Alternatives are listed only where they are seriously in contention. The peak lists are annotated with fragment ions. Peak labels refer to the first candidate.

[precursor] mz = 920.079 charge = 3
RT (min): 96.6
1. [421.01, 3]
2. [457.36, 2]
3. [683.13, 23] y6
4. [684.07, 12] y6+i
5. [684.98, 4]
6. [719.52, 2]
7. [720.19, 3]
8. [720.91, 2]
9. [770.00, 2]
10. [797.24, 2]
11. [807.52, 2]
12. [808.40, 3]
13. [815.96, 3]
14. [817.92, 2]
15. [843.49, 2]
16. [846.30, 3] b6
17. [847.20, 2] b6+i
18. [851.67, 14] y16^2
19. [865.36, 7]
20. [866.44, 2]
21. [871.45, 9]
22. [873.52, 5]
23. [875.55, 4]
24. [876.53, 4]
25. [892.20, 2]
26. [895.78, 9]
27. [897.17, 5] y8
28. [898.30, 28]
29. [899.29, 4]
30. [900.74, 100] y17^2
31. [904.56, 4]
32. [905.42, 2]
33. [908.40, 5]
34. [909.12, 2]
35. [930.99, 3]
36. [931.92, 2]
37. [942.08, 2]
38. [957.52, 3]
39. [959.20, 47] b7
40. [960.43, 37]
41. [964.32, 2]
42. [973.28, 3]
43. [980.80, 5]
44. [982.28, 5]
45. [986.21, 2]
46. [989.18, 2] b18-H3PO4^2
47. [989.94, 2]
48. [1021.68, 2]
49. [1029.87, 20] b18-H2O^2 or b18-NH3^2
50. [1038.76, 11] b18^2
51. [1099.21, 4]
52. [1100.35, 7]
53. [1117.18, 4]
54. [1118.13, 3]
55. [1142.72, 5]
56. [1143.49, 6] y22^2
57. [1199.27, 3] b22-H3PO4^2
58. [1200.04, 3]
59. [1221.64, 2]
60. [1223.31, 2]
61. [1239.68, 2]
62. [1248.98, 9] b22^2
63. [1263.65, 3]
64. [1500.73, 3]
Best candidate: (+229.16)-ENGSDNLPPS(+79.97)PGSGDQTLPDHAPF (confidence 55%); alternatively (+229.16)-ENGSDNLPPSPGS(+79.97)GDQTLPDHAPF (confidence 25%); alternatively (+229.16)-ENGSDNLPPSPGSGDQT(+79.97)LPDHAPF (confidence 5%)
Protein: Tumor protein D54 (Tpd52l2, Q9CYZ2)
Residues: 197-220
Protein's organism: Mus musculus

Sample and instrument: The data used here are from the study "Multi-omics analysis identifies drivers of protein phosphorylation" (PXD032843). The sample was taken from Mus musculus. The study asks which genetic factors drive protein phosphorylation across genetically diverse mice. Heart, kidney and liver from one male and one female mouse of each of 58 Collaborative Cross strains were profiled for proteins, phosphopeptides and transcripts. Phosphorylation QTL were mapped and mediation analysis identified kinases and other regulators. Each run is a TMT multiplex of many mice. Sample conditions: strain: Collaborative Cross strains (mixed in multiplex); material: liver; treatment: fasted 6 hours; extract: Fe-NTA phosphopeptide enrichment; multiplexed samples: male and female mice of 58 Collaborative Cross strains plus pooled reference. Proteolytic enzyme: trypsin. Acquired with CID fragmentation. Low-resolution MS/MS; allow 0.5 m/z on fragment masses.